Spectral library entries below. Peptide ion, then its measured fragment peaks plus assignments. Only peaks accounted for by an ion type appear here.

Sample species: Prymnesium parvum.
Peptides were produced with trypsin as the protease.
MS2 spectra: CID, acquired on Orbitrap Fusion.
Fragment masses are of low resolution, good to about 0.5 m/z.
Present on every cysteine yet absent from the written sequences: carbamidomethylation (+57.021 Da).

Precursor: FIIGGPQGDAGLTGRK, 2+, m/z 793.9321
- mz 1326.7 I 253 ion y14
- mz 1213.7 I 609 ion y13
- mz 1156.7 I 248 ion y12
- mz 1126.6 I 60 ion b12
- mz 1099.5 I 306 ion y11
- mz 885.5 I 516 ion b9
- mz 874.5 I 314 ion y9
- mz 784.9 I 327 ion prec-H2O^2
- mz 770.5 I 57 ion b8
- mz 720.4 I 80 ion y15^2
- mz 713.3 I 91 ion b7
- mz 702.4 I 999 ion y7
- mz 696.5 I 69 ion b7-NH3
- mz 663.9 I 903 ion y14^2
- mz 631.4 I 97 ion y6
- mz 607.3 I 779 ion y13^2
- mz 585.2 I 57 ion b6
- mz 578.8 I 302 ion y12^2
- mz 574.4 I 87 ion y5
- mz 550.3 I 208 ion y11^2
- mz 461.2 I 122 ion y4
- mz 374.3 I 53 ion b3
- mz 360.2 I 82 ion y3
- mz 303.2 I 66 ion y2
- mz 261.2 I 64 ion b2
- mz 233.2 I 84 ion a2
Estimated confidence: secure

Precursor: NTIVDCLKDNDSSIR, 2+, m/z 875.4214
- mz 1422.7 I 274 ion y12 13C
- mz 1421.8 I 357 ion y12
- mz 1322.6 I 758 ion y11
- mz 1289.7 I 325 ion b11 13C
- mz 1288.6 I 465 ion b11
- mz 1207.6 I 353 ion y10
- mz 1060.6 I 149 ion b9 13C
- mz 1059.7 I 341 ion b9
- mz 1047.5 I 223 ion y9
- mz 935.6 I 225 ion y8 13C
- mz 934.4 I 480 ion y8
- mz 866.4 I 745 ion prec-H2O^2
- mz 807.4 I 220 ion y7 13C
- mz 806.4 I 845 ion y7
- mz 767.9 I 205 ion y13^2
- mz 691.3 I 590 ion y6
- mz 604.3 I 260 ion y10^2
- mz 543.3 I 236 ion b5
- mz 462.3 I 999 ion y4
- mz 329.2 I 220 ion b3
- mz 311.2 I 216 ion b3-H2O
Estimated confidence: secure